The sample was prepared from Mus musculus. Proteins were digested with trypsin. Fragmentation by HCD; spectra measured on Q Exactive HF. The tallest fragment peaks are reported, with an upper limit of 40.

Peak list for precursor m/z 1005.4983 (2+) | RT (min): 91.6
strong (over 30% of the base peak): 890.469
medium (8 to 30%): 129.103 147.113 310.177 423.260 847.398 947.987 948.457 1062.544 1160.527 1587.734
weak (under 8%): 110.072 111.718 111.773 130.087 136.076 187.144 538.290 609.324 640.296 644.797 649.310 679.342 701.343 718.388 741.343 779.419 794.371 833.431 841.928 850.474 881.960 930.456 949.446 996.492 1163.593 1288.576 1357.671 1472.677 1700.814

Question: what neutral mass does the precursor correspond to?
Computed: 2008.982 Da. Method: (m/z − 1.00728) × 2.

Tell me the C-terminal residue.
That is lysine (K).

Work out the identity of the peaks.
y1 +K at 147.113; y2 +Y at 310.177; y3 +L at 423.260; y4 +D at 538.290; y5 +A at 609.324; y7 +QL at 850.474; y9 +PD at 1062.544; y10 +T at 1163.593; y14 2+ at 841.928; y15 2+ +P at 890.469; y16 2+ +D at 947.987; b7 at 847.398; b8 +T at 948.457; b10 +PD at 1160.527; b11 +Q at 1288.576; b11 2+ at 644.797; b12 2+ +L at 701.343; b13 +A at 1472.677; b14 +D at 1587.734; b14 2+ at 794.371; b15 +L at 1700.814; y1-H2O at 129.103; y1-NH3 at 130.087; y7-NH3 at 833.431; y15-NH3 2+ at 881.960; parent-H2O 2+ at 996.492; PDQLAD internal at 640.296; PSRYIT internal at 718.388; imm(Y) at 136.076

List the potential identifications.
DDPSRYITPDQLADLYK
Confidence in the match: confident, 99%

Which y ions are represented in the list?
y1, y2, y3, y4, y5, y7, y9, y10, y14, y15 and y16.

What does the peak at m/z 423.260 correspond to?
At m/z 423.260 the ion is y3, which denotes the last 3 residues (LYK), charge 1+.